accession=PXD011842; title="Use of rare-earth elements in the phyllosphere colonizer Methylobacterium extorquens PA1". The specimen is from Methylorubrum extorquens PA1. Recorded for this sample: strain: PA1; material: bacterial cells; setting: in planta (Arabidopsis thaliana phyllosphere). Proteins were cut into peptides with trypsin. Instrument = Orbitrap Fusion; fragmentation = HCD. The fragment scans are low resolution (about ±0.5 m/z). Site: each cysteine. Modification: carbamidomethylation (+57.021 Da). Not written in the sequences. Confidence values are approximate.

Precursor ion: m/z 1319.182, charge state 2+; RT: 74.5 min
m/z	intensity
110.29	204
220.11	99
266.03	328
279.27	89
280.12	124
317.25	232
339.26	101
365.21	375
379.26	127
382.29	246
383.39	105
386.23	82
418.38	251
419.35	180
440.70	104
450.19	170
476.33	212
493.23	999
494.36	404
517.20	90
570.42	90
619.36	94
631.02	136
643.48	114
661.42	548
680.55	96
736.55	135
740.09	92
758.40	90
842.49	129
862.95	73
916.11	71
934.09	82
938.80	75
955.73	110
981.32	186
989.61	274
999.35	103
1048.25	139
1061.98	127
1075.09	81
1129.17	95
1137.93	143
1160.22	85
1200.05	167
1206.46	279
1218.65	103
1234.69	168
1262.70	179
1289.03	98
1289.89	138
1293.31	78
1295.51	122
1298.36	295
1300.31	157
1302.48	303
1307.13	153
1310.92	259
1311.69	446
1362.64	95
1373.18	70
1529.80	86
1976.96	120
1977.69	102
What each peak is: 317.25: y3 +GIK; 418.38: y4 +T; 1976.96: y18; 365.21: b3 +(carb)-AIH; 493.23: b4 +Q; 661.42: b6 +PA; 758.40: b7 +P; 1234.69: b11; 1362.64: b12 +Q; 476.33: b4-NH3; 643.48: b6-H2O; 110.29: immonium H; 494.36: b4 iso1
Peptide call: (carb)-AIHQPAPPYTDQSTESQILVTGIK
Match confidence: 40%
Alternatives: n/a